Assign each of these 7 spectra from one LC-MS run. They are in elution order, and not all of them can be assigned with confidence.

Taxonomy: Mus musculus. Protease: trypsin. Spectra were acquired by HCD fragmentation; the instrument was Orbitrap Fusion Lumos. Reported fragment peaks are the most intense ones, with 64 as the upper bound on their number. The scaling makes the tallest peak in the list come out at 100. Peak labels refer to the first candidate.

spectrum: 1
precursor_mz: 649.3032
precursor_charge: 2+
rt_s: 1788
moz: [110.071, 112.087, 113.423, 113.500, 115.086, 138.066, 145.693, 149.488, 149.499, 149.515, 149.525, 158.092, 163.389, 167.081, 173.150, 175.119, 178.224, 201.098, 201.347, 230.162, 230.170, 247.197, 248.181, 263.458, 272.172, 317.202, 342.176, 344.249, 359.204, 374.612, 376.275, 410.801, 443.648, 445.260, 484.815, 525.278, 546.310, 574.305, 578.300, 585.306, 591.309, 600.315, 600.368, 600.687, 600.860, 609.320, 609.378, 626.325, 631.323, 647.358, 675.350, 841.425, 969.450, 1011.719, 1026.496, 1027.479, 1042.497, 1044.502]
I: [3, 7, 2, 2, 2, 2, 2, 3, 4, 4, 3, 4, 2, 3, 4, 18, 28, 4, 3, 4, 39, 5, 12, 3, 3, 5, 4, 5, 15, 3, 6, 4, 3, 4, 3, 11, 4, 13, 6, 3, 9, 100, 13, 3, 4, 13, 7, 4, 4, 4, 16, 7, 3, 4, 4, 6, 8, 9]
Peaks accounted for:
- 175.119: y1
- 359.204: y3
- 317.202: b1
- 445.260: b2
- 574.305: b3
- 675.350: b4
- 158.092: y1-NH3
- 342.176: y3-NH3
- 525.278: y5-H3PO4
- 626.325: y6-H3PO4
- 841.425: b6-H3PO4
- 546.310: a3
- 647.358: a4
- 600.315: precursor-H3PO4 2+
- 112.087: immonium R-NH3
- 230.170: intact tag
Proposed peptides:
* (tmt)-SQETPS(ph)PSR - 99%
Mass error: +0.3 ppm; Intensity explained: 54%; Cleavages seen: 6 of 8

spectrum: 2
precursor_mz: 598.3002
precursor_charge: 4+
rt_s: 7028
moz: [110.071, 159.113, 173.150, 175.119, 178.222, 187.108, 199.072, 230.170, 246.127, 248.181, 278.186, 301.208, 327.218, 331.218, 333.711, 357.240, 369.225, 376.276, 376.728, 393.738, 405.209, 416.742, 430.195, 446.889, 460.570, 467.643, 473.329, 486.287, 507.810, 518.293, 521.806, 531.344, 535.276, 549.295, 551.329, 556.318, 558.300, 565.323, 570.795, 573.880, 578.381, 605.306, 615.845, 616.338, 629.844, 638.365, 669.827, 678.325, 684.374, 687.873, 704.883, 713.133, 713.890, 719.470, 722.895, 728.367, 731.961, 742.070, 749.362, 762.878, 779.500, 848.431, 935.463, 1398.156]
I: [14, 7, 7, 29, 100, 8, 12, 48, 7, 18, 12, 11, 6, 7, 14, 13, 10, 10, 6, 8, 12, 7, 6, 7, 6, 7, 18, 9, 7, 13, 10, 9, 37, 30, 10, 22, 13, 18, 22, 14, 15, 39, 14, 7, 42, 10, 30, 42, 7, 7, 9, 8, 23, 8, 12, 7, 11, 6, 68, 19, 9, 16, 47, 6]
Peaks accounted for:
- 175.119: y1
- 405.209: y3
- 518.293: y4
- 678.325: y5
- 749.362: y6
- 848.431: y7
- 935.463: y8
- 535.276: b6 2+
- 570.795: b7 2+
- 728.367: b10 2+
- 357.240: b3-H3PO4 2+
- 486.287: b6-H3PO4 2+
- 521.806: b7-H3PO4 2+
- 565.323: b8-H3PO4 2+
- 605.306: b8-H2O 2+
- 629.844: b9-H3PO4 2+
- 669.827: b9-H2O 2+
- 722.895: b11-H3PO4 2+
- 762.878: b11-H2O 2+
- 159.113: int VS-CO
- 187.108: int VS
- 230.170: intact tag
Proposed peptides:
* (tmt)-K(tmt)GS(ph)SGNASEVSVAC(cam)LTER - 90%
* (tmt)-K(tmt)GSS(ph)GNASEVSVAC(cam)LTER - 10%
The fragments leave the site open.
Mass error: +0.1 ppm; Intensity explained: 51%; Cleavages seen: 9 of 17

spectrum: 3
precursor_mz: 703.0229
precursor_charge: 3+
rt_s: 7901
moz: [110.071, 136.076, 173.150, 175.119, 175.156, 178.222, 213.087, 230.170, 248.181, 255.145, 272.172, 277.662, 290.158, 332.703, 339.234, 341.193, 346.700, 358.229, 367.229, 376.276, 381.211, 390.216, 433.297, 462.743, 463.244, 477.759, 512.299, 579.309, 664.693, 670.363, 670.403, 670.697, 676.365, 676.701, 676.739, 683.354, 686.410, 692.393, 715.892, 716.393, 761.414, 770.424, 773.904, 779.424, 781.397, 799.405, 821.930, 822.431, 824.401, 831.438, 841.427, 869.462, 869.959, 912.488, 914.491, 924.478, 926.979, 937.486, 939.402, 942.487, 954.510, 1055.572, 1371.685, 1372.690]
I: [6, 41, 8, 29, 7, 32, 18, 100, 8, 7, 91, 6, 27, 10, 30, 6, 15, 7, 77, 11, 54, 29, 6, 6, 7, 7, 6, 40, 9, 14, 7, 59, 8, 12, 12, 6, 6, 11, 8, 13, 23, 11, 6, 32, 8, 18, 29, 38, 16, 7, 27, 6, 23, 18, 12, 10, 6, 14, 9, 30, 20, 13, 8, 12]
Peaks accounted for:
- 175.119: y1
- 272.172: y2
- 939.402: y8
- 367.229: b1
- 579.309: b3
- 290.158: b3 2+
- 692.393: b4
- 346.700: b4 2+
- 779.424: b5
- 390.216: b5 2+
- 942.487: b6
- 1055.572: b7
- 255.145: y2-NH3
- 341.193: y3-H3PO4
- 277.662: y5-H3PO4 2+
- 683.354: y6-H3PO4
- 841.427: y8-H3PO4
- 954.510: y9-H3PO4
- 477.759: y9-H3PO4 2+
- 715.892: y13-H3PO4 2+
- 821.930: y15-H3PO4 2+
- 761.414: b5-H2O
- 381.211: b5-H2O 2+
- 924.478: b6-H2O
- 462.743: b6-H2O 2+
- 869.462: b14-H3PO4 2+
- 339.234: a1
- 914.491: a6
- 670.363: precursor-H3PO4 3+
- 213.087: int PD
- 110.071: immonium H
- 136.076: immonium Y
- 230.170: intact tag
- 716.393: y13-H3PO4 2+ iso1
- 822.431: y15-H3PO4 2+ iso1
Proposed peptides:
* (tmt)-HPDISYILGTEGRS(ph)PR - 99%
Mass error: +0.3 ppm; Intensity explained: 71%; Cleavages seen: 9 of 15

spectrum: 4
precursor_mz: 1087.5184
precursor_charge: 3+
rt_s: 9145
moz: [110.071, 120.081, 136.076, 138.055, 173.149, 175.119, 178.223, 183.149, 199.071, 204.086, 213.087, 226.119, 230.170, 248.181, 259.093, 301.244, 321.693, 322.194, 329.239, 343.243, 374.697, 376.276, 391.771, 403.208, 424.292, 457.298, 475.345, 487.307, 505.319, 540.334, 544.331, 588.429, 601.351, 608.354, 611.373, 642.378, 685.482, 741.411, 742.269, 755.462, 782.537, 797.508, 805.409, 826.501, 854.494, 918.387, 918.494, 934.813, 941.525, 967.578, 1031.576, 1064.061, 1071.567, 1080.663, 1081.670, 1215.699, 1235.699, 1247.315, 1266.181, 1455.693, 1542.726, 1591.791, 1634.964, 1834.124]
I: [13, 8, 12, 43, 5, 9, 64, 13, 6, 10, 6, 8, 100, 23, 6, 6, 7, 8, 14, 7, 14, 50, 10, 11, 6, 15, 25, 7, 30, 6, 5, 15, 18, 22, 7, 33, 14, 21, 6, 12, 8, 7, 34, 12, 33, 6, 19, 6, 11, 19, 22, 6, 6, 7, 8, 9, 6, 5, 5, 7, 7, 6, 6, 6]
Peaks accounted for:
- 376.276: y1
- 505.319: y2
- 642.378: y3
- 321.693: y3 2+
- 755.462: y4
- 941.525: y6
- 329.239: b1
- 457.298: b2
- 544.331: b3
- 601.351: b4
- 805.409: b6
- 918.494: b7
- 1031.576: b8
- 487.307: y2-H2O
- 1455.693: y11-NH3
- 741.411: b6-CH4SO
- 854.494: b7-CH4SO
- 967.578: b8-CH4SO
- 1080.663: b9-CH4SO
- 301.244: a1
- 110.071: immonium H
- 136.076: immonium Y
- 230.170: intact tag
- 1081.670: b9-CH4SO iso1
Proposed peptides:
* (tmt)-VQSGM(ox)GLILQGYES(ph)GSEEEGEIHEK(tmt) - 40%
* (tmt)-VQSGM(ox)GLILQGYESGS(ph)EEEGEIHEK(tmt) - 30%
* (tmt)-VQSGM(ox)GLILQGY(ph)ESGSEEEGEIHEK(tmt) - 25%
The fragments leave the site open.

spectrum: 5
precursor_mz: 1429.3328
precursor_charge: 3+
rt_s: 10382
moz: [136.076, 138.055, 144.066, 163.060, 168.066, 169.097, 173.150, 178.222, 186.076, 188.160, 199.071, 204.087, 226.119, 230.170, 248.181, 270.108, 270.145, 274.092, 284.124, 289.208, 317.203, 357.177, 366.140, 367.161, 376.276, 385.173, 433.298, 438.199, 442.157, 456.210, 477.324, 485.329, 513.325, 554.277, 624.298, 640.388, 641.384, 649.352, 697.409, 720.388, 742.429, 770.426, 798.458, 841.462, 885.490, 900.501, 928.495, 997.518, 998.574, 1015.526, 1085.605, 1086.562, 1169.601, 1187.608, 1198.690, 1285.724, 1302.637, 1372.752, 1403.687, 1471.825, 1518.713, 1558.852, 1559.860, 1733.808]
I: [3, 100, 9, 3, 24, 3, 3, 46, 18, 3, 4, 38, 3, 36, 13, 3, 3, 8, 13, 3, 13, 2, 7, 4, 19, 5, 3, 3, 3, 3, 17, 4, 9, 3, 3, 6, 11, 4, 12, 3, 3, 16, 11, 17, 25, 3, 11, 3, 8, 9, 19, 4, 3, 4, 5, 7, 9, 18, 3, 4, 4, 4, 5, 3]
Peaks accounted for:
- 376.276: y1
- 477.324: y2
- 640.388: y3
- 697.409: y4
- 798.458: y5
- 885.490: y6
- 998.574: y7
- 1085.605: y8
- 1198.690: y9
- 1285.724: y10
- 1372.752: y11
- 1471.825: y12
- 1558.852: y13
- 317.203: b1
- 513.325: b3
- 641.384: b4
- 770.426: b5
- 841.462: b6
- 928.495: b7
- 1015.526: b8
- 1086.562: b9
- 1187.608: b10
- 1302.637: b11
- 1403.687: b12
- 1518.713: b13
- 1733.808: b15
- 997.518: b8-H2O
- 1169.601: b10-H2O
- 289.208: a1
- 485.329: a3
- 742.429: a5
- 900.501: a7
- 169.097: int PA
- 284.124: int DPA
- 357.177: int VQE
- 385.173: int PADT
- 456.210: int PADTA
- 136.076: immonium Y
- 230.170: intact tag
- 1559.860: y13 iso1
Proposed peptides:
* (tmt)-SPVQEASSATDTDTNS(ph)QEDPADTASVSSLSLSTGYTK(tmt) - 60%
* (tmt)-SPVQEASSATDTDTNSQEDPADT(ph)ASVSSLSLSTGYTK(tmt) - 25%
* (tmt)-SPVQEASSATDTDT(ph)NSQEDPADTASVSSLSLSTGYTK(tmt) - 5%
* (tmt)-SPVQEASSATDTDTNSQEDPADTAS(ph)VSSLSLSTGYTK(tmt) - 5%
The fragments leave the site open.

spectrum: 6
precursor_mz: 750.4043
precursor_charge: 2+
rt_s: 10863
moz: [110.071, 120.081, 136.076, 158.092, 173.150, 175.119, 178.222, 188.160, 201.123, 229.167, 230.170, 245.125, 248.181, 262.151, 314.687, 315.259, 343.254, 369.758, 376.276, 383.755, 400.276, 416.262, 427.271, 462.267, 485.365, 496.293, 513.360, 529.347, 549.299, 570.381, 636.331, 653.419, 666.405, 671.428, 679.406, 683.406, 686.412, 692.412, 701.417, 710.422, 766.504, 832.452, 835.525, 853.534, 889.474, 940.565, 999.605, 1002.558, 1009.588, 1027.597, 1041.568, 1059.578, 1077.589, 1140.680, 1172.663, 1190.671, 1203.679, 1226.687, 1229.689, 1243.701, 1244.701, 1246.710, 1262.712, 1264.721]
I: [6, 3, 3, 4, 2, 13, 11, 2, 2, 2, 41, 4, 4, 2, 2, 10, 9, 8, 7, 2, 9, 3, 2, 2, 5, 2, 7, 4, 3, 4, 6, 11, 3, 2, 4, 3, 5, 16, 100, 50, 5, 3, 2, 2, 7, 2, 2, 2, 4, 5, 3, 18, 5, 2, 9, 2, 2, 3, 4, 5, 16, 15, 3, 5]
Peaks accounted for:
- 175.119: y1
- 262.151: y2
- 462.267: y4
- 549.299: y5
- 636.331: y6
- 343.254: b1
- 400.276: b2
- 513.360: b3
- 570.381: b4
- 158.092: y1-NH3
- 245.125: y2-NH3
- 832.452: y8-H3PO4
- 889.474: y9-H3PO4
- 1002.558: y10-H3PO4
- 1059.578: y11-H3PO4
- 653.419: b5-H3PO4
- 766.504: b6-H3PO4
- 853.534: b7-H3PO4
- 940.565: b8-H3PO4
- 1027.597: b9-H3PO4
- 1140.680: b10-H3PO4
- 315.259: a1
- 485.365: a3
- 701.417: precursor-H3PO4 2+
- 201.123: int LS
- 230.170: intact tag
Proposed peptides:
* (tmt)-LGLGT(ph)LSSSLSR - 90%
* (tmt)-LGLGTLS(ph)SSLSR - 5%
The fragments leave the site open.
Mass error: -1.2 ppm; Intensity explained: 55%; Cleavages seen: 9 of 11

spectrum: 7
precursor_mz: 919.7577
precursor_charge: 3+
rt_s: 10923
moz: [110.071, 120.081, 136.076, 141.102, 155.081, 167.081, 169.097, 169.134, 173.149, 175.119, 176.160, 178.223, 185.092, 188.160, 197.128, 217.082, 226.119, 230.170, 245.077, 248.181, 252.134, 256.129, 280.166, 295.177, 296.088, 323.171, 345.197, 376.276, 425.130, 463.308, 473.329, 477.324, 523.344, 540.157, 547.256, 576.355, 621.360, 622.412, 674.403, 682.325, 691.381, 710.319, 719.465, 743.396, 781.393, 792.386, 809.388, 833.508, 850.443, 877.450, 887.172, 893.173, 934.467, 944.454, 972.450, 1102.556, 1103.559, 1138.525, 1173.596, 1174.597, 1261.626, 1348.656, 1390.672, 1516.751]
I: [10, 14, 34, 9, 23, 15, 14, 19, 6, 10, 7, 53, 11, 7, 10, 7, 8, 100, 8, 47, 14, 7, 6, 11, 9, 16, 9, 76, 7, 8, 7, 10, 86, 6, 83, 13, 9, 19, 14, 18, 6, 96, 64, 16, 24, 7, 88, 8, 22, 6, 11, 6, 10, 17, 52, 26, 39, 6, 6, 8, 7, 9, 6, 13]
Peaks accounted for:
- 376.276: y1
- 523.344: y2
- 622.412: y3
- 719.465: y4
- 833.508: y5
- 345.197: b1
- 547.256: b3
- 710.319: b4
- 809.388: b5
- 972.450: b6
- 1174.597: y8-H2O
- 1261.626: y9-H3PO4
- 1390.672: y10-H3PO4
- 1138.525: b8-H2O
- 682.325: a4
- 781.393: a5
- 944.454: a6
- 167.081: int PS-H2O
- 169.134: int PV-CO
- 185.092: int PS
- 197.128: int PV
- 217.082: int DE-CO
- 245.077: int DE
- 120.081: immonium F
- 136.076: immonium Y
- 230.170: intact tag
Proposed peptides:
* (tmt)-DSDYVYPSLES(ph)DEDNPVFK(tmt) - 55%
* (tmt)-DSDYVYPS(ph)LESDEDNPVFK(tmt) - 40%
The fragments leave the site open.